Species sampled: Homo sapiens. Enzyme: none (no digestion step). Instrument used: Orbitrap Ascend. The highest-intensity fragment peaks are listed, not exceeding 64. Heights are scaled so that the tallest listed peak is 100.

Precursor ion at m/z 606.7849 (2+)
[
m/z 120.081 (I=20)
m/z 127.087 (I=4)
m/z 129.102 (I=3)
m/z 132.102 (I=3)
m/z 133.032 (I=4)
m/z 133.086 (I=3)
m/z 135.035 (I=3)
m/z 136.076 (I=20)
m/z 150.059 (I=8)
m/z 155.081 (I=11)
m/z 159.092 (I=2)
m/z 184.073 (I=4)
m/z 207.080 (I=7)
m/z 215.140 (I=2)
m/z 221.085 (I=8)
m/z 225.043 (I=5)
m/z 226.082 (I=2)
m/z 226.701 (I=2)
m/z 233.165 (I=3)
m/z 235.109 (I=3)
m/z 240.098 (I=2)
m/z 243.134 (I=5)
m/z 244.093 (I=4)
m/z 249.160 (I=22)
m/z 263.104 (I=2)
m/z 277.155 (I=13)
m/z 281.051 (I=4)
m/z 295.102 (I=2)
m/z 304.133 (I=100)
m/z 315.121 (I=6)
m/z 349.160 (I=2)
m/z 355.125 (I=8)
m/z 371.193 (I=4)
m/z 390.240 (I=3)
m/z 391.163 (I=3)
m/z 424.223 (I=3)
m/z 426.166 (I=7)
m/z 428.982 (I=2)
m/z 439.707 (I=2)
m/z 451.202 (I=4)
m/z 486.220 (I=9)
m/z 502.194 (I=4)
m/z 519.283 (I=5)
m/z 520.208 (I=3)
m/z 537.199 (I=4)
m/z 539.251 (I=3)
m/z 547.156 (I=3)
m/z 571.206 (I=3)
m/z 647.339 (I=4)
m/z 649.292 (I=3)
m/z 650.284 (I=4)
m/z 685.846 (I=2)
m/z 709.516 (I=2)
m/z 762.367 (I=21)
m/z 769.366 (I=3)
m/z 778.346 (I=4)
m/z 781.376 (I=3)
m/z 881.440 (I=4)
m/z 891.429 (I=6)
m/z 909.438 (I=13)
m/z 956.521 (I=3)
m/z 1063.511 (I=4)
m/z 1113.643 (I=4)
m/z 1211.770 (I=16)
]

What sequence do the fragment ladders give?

With m/z 606.7849 and charge 2+, the precursor has a neutral mass of 1211.555 Da.

y fragments, read from the C-terminus, starting with one water and one proton (19.018):
y1 150.059: +131.041 = M
y2 207.080: +57.021 = G
y3 304.133: +97.053 = P
y4 451.202: +147.069 = F
Remainder from the last y ion to MH+: 761.36 = a gap of unknown composition

b ladder from the N-terminus, baseline proton = 1.007:
b2 277.155: +276.148 = a gap that could be L/I + Y
b3 390.240: +113.085 = L/I
b4 519.283: +129.043 = E
b5 647.339: +128.056 = Q
b6 762.367: +115.028 = D
b7 909.438: +147.071 = F
b9 1063.511: +154.073 = a gap that could be G + P
Step from the last b ion to MH+ less water: 131.04 = M

So far the sequence reads (276.148 Da)LEQDFPGM, with masses in place of the unread parts. Leu and Ile weigh the same, so both are written L.

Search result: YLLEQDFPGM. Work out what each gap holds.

YL weighs 276.147, for the gap of 276.148.
The peptide's calculated mass is 1211.553 Da.

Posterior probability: 99%
Peak assignments: 304.133 -> y3, 249.160 -> a2, 762.367 -> b6, 136.076 -> Y immonium, 120.081 -> F immonium, 277.155 -> b2, 909.438 -> b7, 155.081 -> internal PG, 486.220 -> internal LEQD, 150.059 -> y1, 207.080 -> y2, 891.429 -> b7-H2O, 243.134 -> internal LE, 519.283 -> b4, 371.193 -> internal LEQ, 451.202 -> y4, 647.339 -> b5, 244.093 -> internal QD, 1063.511 -> b9, 881.440 -> a7, 127.087 -> internal PG-CO, 390.240 -> b3, 391.163 -> internal QDF, 520.208 -> internal EQDF, 235.109 -> internal DF-CO, 215.140 -> internal LE-CO, 263.104 -> internal DF